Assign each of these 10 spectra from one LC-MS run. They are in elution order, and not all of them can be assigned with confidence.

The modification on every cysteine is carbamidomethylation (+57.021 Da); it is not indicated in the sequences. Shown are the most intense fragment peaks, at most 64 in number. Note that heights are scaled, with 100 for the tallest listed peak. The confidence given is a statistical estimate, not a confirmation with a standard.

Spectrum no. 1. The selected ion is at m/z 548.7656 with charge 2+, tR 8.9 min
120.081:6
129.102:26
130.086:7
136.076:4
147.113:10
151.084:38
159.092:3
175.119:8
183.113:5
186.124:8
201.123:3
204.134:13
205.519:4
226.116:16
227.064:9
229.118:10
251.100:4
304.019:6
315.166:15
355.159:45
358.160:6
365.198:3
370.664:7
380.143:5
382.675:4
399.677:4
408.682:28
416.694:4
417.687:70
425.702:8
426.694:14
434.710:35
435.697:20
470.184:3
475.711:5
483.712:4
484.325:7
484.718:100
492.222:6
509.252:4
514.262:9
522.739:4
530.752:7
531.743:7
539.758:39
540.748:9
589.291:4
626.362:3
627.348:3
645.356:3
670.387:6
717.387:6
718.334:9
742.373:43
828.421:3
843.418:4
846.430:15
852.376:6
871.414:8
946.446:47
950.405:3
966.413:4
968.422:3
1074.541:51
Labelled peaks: y1-H2O+ = 129.102, y1-NH3+ = 130.086, y1+ = 147.113, y2-H2O+ = 186.124, a2+ = 201.123, y2+ = 204.134, b2+ = 229.118, y3+ = 355.159, b3+ = 358.160, y7-H2O++ = 425.702, y7++ = 434.710, y4+ = 470.184, b8++ = 475.711, y8-NH3++ = 483.712, y8++ = 492.222, DELR internal = 514.262, parent-H2O++ = 539.758, b5+ = 627.348, b6+ = 742.373, y8-NH3+ = 966.413
Ranked matches: {"LDELRDEGK with a sodium ion in place of a proton (+21.982 Da) (unlocalised)": "75%", "LDERLDEGK with a sodium ion in place of a proton (+21.982 Da) (unlocalised)": "15%"}
The peaks leave doubt about the order of one residue pair.

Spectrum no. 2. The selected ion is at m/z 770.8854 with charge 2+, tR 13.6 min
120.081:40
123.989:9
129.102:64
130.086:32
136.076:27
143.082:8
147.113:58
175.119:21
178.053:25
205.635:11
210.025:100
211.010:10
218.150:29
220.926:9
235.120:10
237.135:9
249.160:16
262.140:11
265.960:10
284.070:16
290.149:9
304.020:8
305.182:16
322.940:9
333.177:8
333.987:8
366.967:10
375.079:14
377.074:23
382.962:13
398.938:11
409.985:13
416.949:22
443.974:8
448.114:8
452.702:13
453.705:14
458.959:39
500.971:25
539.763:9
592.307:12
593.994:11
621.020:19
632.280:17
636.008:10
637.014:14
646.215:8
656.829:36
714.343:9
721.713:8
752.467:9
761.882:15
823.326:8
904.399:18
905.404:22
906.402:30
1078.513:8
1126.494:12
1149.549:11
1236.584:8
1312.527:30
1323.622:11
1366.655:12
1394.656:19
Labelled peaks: y1-H2O+ = 129.102, y1-NH3+ = 130.086, y1+ = 147.113, y2+ = 218.150, y3+ = 305.182, b9++ = 539.763, y12++ = 656.829, y13++ = 714.343, parent-H2O++ = 761.882, b9+ = 1078.513, b10+ = 1149.549, b11+ = 1236.584, b12+ = 1323.622, a13+ = 1366.655, b13+ = 1394.656
Ranked matches: {"LDELRDEGKASSAK with a sodium ion in place of a proton (+21.982 Da); the site is not settled": "90%"}

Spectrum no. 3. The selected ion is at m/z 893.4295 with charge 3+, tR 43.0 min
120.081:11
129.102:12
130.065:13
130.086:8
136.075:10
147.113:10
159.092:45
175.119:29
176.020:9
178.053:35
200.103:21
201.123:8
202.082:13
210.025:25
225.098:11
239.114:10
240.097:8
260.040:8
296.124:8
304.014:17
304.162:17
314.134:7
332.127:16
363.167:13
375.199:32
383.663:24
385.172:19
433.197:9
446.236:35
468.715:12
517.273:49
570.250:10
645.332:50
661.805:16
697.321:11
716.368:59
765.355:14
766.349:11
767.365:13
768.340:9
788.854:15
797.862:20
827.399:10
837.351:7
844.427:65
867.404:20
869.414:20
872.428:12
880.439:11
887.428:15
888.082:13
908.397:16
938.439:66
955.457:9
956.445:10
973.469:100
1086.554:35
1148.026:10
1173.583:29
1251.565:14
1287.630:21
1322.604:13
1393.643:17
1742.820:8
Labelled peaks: y1+ = 175.119, QA internal = 200.103, SL internal = 201.123, NS internal = 202.082, PSE-H2O internal = 296.124, y2+ = 304.162, PSE internal = 314.134, y3+ = 375.199, b7++ = 383.663, APSE internal = 385.172, b8++ = 433.197, y4+ = 446.236, b9++ = 468.715, y5+ = 517.273, PSEAAN internal = 570.250, y6+ = 645.332, y7+ = 716.368, y8-NH3+ = 827.399, y8+ = 844.427, b9-CH4SO+ = 872.428, y9-H2O+ = 955.457, y9-NH3+ = 956.445, y9+ = 973.469, y10+ = 1086.554, y11+ = 1173.583, y12+ = 1287.630, y17+ = 1742.820
Ranked matches: {"M[Oxidation]AEIGE[Dehydrated]HVAPSEAANSLEQAQAAAER": "40%", "M[Oxidation]AE[Dehydrated]IGEHVAPSEAANSLEQAQAAAER": "40%"}
The peaks do not settle the modification site.

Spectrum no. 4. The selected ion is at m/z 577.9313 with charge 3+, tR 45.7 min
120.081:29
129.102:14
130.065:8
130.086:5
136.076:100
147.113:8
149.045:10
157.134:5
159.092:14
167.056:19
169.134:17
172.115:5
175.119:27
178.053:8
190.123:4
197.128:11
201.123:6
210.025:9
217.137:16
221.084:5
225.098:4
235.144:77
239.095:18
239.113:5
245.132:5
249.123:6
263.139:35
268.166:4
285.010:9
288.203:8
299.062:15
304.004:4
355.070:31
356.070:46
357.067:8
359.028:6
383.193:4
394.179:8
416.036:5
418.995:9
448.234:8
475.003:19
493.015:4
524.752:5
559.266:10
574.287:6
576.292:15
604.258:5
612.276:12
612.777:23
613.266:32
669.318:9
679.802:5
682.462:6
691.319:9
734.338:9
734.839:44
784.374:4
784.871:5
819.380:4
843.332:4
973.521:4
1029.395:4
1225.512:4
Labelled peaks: imm(Y) = 136.076, PV-CO internal = 169.134, y1+ = 175.119, PV internal = 197.128, a2+ = 235.144, b2-H2O+ = 245.132, b2+ = 263.139, PVA internal = 268.166, y2+ = 288.203, b3+ = 394.179, y3+ = 448.234, y4-NH3+ = 559.266, y4+ = 576.292, y10-H2O++ = 604.258, y10++ = 613.266, y5+ = 691.319, y6+ = 819.380, y8+ = 1029.395, y10+ = 1225.512
Ranked matches: {"YVMLPVADQDQCIR, carrying an aluminium ion in place of three protons (+23.958 Da) at an undetermined site": "90%"}

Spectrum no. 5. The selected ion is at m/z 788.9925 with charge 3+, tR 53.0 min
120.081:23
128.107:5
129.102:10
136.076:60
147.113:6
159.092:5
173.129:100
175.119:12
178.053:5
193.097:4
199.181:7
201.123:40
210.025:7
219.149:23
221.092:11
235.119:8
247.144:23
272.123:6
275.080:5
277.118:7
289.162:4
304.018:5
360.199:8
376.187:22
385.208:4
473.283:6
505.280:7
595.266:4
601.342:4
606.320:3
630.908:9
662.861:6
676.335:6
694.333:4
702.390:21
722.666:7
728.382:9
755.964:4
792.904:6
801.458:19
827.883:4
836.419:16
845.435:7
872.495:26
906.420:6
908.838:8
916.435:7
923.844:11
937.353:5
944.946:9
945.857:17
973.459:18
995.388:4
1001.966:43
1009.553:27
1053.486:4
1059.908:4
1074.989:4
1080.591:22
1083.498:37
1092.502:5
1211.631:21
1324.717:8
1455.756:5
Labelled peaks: imm(F) = 120.081, y1+ = 175.119, a2+ = 219.149, b2+ = 247.144, y2+ = 289.162, b3+ = 376.187, y6+ = 676.335, y19+++ = 755.964, y16-NH3++ = 937.353, y16++ = 945.857, y17++ = 995.388, y18++ = 1059.908
Ranked matches: {"VFEVPEMSPVTCCDVSSNNR with a calcium ion in place of two protons (+37.947 Da) (unlocalised)": "40%"}

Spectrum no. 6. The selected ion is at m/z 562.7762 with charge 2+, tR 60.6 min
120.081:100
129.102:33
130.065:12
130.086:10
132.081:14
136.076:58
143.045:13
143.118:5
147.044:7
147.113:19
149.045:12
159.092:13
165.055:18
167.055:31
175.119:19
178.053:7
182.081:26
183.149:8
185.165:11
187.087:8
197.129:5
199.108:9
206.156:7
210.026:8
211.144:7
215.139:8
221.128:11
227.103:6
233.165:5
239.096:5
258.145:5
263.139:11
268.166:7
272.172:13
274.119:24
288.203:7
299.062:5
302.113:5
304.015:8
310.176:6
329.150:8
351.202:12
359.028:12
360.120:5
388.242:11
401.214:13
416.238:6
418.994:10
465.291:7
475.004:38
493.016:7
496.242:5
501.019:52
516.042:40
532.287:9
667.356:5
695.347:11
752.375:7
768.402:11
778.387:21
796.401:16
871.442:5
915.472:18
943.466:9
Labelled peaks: imm(F) = 120.081, imm(Y) = 136.076, y1+ = 182.081, y2+ = 329.150, b4+ = 532.287, a5+ = 667.356, b5+ = 695.347, a6+ = 768.402, b6-H2O+ = 778.387, b6+ = 796.401, a7+ = 915.472, b7+ = 943.466
Ranked matches: {"DRFLYTFY": "60%"}

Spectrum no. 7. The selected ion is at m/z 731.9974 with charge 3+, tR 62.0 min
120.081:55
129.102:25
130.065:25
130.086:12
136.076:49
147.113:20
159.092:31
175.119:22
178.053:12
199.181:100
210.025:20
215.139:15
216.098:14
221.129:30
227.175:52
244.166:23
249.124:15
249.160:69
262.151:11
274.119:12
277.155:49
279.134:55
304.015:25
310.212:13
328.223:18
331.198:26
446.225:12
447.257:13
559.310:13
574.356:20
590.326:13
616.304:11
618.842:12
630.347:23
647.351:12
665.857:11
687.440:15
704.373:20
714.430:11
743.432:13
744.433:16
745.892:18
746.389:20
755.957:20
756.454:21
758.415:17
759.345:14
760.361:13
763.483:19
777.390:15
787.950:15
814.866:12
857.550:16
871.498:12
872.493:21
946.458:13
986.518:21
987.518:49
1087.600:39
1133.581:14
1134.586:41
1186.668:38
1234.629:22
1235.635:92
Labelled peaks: no assignments
Ranked matches: not identified

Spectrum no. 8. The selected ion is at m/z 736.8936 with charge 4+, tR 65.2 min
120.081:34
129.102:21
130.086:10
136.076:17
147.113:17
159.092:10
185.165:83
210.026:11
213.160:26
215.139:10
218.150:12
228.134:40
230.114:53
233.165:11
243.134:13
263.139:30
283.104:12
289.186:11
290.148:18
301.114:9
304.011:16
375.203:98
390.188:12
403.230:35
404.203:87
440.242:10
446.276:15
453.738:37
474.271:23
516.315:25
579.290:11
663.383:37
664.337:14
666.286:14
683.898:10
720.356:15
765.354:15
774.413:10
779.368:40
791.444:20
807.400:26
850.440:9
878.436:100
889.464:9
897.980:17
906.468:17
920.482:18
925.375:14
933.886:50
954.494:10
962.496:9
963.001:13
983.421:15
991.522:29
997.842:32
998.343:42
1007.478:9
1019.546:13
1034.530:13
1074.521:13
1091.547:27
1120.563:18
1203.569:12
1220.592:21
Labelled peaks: imm(F) = 120.081, y4++ = 290.148, y6++ = 404.203, y4+ = 579.290, y6+ = 807.400, y15++ = 889.464, y7+ = 920.482, b18-NH3++ = 954.494, b18++ = 963.001, y8+ = 1019.546
Ranked matches: {"LAQAREALALEENATSQKVLDIFEQR isolated at M+1": "20%", "IYEYVESRMSFIAPNLSIIIGASTAAK": "5%"}
Another sequence also explains some of the peaks.

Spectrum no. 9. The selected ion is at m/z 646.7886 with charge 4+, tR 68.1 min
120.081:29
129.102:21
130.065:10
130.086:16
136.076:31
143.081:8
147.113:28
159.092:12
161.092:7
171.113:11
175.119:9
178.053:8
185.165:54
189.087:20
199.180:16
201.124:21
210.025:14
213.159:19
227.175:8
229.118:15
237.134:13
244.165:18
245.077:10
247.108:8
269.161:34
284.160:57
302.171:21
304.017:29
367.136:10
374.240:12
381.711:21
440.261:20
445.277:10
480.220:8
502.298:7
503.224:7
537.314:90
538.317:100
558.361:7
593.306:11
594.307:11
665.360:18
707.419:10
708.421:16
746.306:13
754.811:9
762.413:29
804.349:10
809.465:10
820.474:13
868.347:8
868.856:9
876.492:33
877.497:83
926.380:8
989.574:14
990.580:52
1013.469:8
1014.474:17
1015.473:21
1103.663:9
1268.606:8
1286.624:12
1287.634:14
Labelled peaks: y1-H2O+ = 129.102, y1-NH3+ = 130.086, imm(Y) = 136.076, y1+ = 147.113, a2+ = 185.165, b2+ = 213.159, y3+ = 374.240, y6++ = 381.711, y4+ = 502.298, PYQN internal = 503.224, y5+ = 665.360, y12-NH3++ = 746.306, y12++ = 754.811, y6+ = 762.413, y13++ = 804.349, y15++ = 926.380
Ranked matches: {"LVEYDIDEVVYDEDSPYQNIK with a calcium ion in place of two protons (+37.947 Da); the site is not settled": "90%"}

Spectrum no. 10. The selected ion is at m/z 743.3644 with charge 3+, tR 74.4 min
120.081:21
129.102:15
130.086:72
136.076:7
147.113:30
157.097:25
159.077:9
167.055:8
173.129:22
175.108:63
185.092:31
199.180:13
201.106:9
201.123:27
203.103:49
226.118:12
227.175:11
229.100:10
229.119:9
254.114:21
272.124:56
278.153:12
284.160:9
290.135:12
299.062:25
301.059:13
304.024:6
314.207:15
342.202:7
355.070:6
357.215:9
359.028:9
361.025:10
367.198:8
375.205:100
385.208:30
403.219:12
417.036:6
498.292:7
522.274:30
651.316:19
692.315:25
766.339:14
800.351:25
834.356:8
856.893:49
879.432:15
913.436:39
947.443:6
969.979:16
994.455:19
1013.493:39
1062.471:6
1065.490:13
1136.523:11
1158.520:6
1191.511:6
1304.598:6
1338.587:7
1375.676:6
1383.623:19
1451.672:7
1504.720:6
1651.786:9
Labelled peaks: no assignments
Ranked matches: unknown

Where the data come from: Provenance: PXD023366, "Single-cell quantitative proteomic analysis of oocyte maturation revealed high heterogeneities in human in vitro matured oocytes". Taxonomy: Homo sapiens. Sample conditions: material: oocyte (single cell); time: metaphase II; treatment: in vivo maturation. The digestion used trypsin. Measured on Q Exactive HF (HCD).